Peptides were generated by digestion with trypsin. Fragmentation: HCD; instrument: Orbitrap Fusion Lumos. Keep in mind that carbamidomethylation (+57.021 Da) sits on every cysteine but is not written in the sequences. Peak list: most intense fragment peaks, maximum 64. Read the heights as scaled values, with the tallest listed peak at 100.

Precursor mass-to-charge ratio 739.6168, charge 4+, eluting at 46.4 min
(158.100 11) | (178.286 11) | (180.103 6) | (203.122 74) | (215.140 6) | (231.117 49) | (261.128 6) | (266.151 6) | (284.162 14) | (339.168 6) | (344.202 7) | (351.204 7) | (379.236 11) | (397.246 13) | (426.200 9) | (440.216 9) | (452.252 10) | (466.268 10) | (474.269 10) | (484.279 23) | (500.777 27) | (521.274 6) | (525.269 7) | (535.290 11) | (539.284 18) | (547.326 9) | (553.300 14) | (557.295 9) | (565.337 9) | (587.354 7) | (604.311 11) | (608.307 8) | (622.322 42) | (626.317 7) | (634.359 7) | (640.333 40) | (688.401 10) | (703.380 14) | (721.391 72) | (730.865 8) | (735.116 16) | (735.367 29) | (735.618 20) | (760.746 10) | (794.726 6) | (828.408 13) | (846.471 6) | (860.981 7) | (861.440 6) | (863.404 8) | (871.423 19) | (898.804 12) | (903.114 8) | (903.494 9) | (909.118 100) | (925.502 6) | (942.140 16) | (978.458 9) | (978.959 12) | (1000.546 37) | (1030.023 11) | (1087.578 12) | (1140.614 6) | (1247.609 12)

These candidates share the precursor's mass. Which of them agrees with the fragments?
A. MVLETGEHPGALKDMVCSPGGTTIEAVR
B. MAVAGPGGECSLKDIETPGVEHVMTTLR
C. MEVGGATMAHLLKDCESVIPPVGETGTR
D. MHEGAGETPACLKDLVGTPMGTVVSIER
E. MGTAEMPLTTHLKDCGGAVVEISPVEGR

A
b and y ions that find a matching peak: 19 for A, 2 for B, 1 for C, 1 for D and 2 for E.

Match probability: 99%
Fragment ions: {"a2": 203.122, "internal TI": 215.140, "b2": 231.117, "b3": 344.202, "y9 2+": 452.252, "y4": 474.269, "y10 2+": 500.777, "y11-H2O 2+": 535.290, "y5": 587.354, "y6": 688.401, "b14-H2O 2+": 730.865, "prec-H2O 4+": 735.116, "prec-NH3 4+": 735.367, "prec-NH3 4+ iso1": 735.618, "y23 3+": 794.726, "y24 3+": 828.408, "y8": 846.471, "y25 3+": 871.423, "y9": 903.494, "y26 3+": 909.118, "y27 3+": 942.140, "b18 2+": 978.458, "b18 2+ iso1": 978.959, "y10": 1000.546, "y20 2+": 1030.023, "y11": 1087.578, "y12": 1247.609}